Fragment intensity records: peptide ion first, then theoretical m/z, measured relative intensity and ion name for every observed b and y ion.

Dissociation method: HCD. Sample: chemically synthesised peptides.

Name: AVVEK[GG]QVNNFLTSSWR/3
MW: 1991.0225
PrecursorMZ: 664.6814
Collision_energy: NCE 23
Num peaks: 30
171.113 31 b2
175.119 5 y1
270.181 11 b3
361.198 4 y2
375.201 4 y6(2+)
399.224 6 b4
448.230 9 y3
491.769 4 b8(2+)
505.756 5 y8(2+)
535.262 26 y4
548.791 14 b9(2+)
612.312 4 y10(2+)
622.325 38 b10(2+)
636.310 100 y5
641.362 6 b5
676.341 5 y11(2+)
678.867 9 b11(2+)
729.391 7 b12(2+)
749.394 71 y6
769.420 5 b6
797.410 21 y12(2+)
861.932 32 y13(2+)
868.489 11 b7
896.462 18 y7
911.466 88 y14(2+)
982.532 7 b8
1010.505 7 y8
1096.575 6 b9
1124.548 7 y9
1243.643 4 b10

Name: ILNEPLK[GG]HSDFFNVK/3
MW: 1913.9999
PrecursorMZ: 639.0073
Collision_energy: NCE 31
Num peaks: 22
147.113 9 y1
227.175 21 b2
246.181 5 y2
341.218 7 b3
360.224 7 y3
470.261 3 b4
497.243 4 y8(2+)
507.293 3 y4
618.312 10 y9(2+)
654.361 10 y5
674.854 5 y10(2+)
723.380 100 y11(2+)
769.388 5 y6
778.399 1 b12(2+)
787.902 13 y12(2+)
844.923 60 y13(2+)
856.420 12 y7
901.465 25 y14(2+)
993.479 19 y8
1235.617 5 y9
1348.701 1 y10
1445.754 4 y11

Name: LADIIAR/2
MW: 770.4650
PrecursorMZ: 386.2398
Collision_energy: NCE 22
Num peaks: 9
175.119 2 y1
185.128 28 b2
246.156 4 y2
300.155 13 b3
359.240 17 y3
413.239 2 b4
472.324 16 y4
587.351 100 y5
658.388 44 y6

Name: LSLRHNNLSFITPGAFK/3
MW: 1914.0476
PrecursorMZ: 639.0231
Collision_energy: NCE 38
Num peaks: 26
147.113 23 y1
183.113 6 y3(2+)
201.123 12 b2
260.150 3 y5(2+)
294.181 25 y2
304.187 4 b5(2+)
361.209 26 b6(2+)
365.218 11 y3
418.230 88 b7(2+)
422.240 14 y4
470.309 13 b4
474.772 12 b8(2+)
518.288 12 b9(2+)
519.293 100 y5
591.823 7 b10(2+)
607.367 20 b5
620.340 31 y6
721.410 12 b6
723.380 4 y13(2+)
733.424 10 y7
835.453 26 b7
880.493 7 y8
948.537 2 b8
967.525 12 y9
1035.569 3 b9
1182.638 4 b10

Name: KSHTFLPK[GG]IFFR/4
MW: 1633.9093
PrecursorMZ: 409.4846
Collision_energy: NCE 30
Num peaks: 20
175.119 17 y1
177.100 1 b3(2+)
216.134 1 b2
235.132 2 y3(2+)
291.674 1 y4(2+)
301.158 4 b5(2+)
322.187 30 y2
353.193 5 b3
357.700 12 b6(2+)
406.227 6 b7(2+)
454.241 2 b4
461.269 19 y6(2+)
469.256 100 y3
527.296 2 b8(2+)
582.340 41 y4
601.309 8 b5
714.393 17 b6
811.446 2 b7
824.478 3 y5
921.531 2 y6

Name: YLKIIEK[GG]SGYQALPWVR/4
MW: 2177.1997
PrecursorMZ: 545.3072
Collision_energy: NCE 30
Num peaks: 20
175.119 4 y1
274.187 2 y2
277.155 4 b2
279.163 22 y4(2+)
335.705 1 y5(2+)
380.734 1 b6(2+)
405.250 2 b3
460.267 8 y3
479.929 2 b11(3+)
518.334 6 b4
545.319 7 b8(2+)
557.319 100 y4
631.418 6 b5
655.361 3 b10(2+)
670.404 4 y5
719.390 5 b11(2+)
741.441 5 y6
754.909 8 b12(2+)
760.460 4 b6
1002.598 1 b7

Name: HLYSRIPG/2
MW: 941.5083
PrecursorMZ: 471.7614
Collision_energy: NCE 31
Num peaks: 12
173.092 12 y2
251.150 37 b2
286.176 1 y3
329.177 11 b5(2+)
385.719 2 b6(2+)
414.214 3 b3
442.277 1 y4
529.309 10 y5
657.347 3 b5
692.373 100 y6
770.431 1 b6
805.457 64 y7

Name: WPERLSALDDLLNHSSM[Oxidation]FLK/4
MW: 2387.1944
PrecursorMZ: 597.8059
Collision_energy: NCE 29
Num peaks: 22
147.113 7 y1
260.197 1 y2
407.265 1 y3
433.215 7 y7(2+)
490.237 6 y8(2+)
546.779 6 y9(2+)
592.291 4 b10(2+)
603.321 11 y10(2+)
641.333 4 y5
648.833 1 b11(2+)
659.347 2 y17(3+)
660.834 10 y11(2+)
702.361 6 y18(3+)
718.348 19 y12(2+)
728.365 10 y6
734.712 100 y19(3+)
748.037 3 b19(3+)
774.890 7 y13(2+)
810.409 4 y14(2+)
853.925 1 y15(2+)
865.424 5 y7
979.467 6 y8

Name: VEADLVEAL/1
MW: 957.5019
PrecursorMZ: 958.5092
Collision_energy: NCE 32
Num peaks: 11
132.102 7 y1
203.139 7 y2
229.118 90 b2
300.155 79 b3
332.182 5 y3
415.182 85 b4
431.250 3 y4
528.266 100 b5
627.335 25 b6
756.377 8 b7
827.415 4 b8

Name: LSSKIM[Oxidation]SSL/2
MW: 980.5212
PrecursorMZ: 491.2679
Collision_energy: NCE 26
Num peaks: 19
132.102 24 y1
201.123 50 b2
219.134 20 y2
288.155 3 b3
306.166 8 y3
338.689 4 b6(2+)
382.205 9 b7(2+)
416.250 5 b4
425.721 13 b8(2+)
434.726 3 y8(2+)
453.201 6 y4
529.334 6 b5
566.285 5 y5
676.370 20 b6
694.380 7 y6
763.402 25 b7
781.412 94 y7
850.434 34 b8
868.444 100 y8